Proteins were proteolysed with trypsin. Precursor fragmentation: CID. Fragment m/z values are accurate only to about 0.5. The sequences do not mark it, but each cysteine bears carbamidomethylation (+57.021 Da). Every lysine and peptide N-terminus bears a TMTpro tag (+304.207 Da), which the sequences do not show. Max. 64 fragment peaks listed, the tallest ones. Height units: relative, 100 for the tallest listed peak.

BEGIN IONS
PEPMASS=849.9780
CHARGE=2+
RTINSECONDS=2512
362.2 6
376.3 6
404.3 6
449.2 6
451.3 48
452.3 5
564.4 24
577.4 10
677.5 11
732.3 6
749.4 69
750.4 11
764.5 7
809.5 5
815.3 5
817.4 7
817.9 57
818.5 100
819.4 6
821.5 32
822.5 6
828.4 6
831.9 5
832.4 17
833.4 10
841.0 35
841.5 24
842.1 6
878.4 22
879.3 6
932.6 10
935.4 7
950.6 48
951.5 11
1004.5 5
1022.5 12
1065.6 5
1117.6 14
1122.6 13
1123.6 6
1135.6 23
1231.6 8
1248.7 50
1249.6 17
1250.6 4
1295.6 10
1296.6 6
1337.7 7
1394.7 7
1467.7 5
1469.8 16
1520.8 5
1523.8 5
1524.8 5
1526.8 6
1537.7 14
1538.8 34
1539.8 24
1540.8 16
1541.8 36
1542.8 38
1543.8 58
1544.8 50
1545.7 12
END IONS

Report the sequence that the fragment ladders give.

Precursor neutral mass is 1697.941 Da (m/z 849.9780, charge state 2+).

y series, C-terminal end first, starting from the mass of water plus a proton (19.018):
y1 451.3: +432.3 = K(+304.21)
y2 564.4: +113.1 = L/I
y3 677.5: +113.1 = L/I
y4 764.5: +87.0 = S
y5 821.5: +57.0 = G
y6 950.6: +129.1 = E
y7 1065.6: +115.0 = D
y8 1122.6: +57.0 = G
y10 1337.7: +215.1 = tentatively N + T, or Q + S, order unknown
Step from the last y ion to MH+: 361.2 = G with the terminal +304.21

b ladder (N-terminus first), start = proton (1.007):
b1 362.2: +361.2 = G with the terminal +304.21
b2 449.2: +87.0 = S
b3 577.4: +128.2 = Q
b5 749.4: +172.0 = tentatively A + T, or D + G, order unknown
b6 878.4: +129.0 = E
b7 935.4: +57.0 = G
b8 1022.5: +87.1 = S
b9 1135.6: +113.1 = L/I
b10 1248.7: +113.1 = L/I
The gap from the last b ion to the whole peptide (MH+, less water) is 432.2, which corresponds to K(+304.21)

The matching peptide is GSQGDEGSLLK; 1697.945 Da is its calculated mass. The mass differences alone cannot distinguish L from I.

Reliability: 99%
Assigned peaks: 451.3 is y1, 564.4 is y2, 677.5 is y3, 764.5 is y4, 821.5 is y5, 950.6 is y6, 1065.6 is y7, 1122.6 is y8, 1337.7 is y10, 362.2 is b1, 449.2 is b2, 577.4 is b3, 749.4 is b5, 878.4 is b6, 935.4 is b7, 1022.5 is b8, 1135.6 is b9, 1248.7 is b10, 932.6 is y6-H2O, 732.3 is b5-NH3, 1004.5 is b8-H2O, 1117.6 is b9-H2O, 1231.6 is b10-NH3, 841.0 is p-H2O^2, 452.3 is y1 M+1, 750.4 is b5 M+1, 822.5 is y5 M+1, 879.3 is b6 M+1, 951.5 is y6 M+1, 1123.6 is y8 M+1, 1249.6 is b10 M+1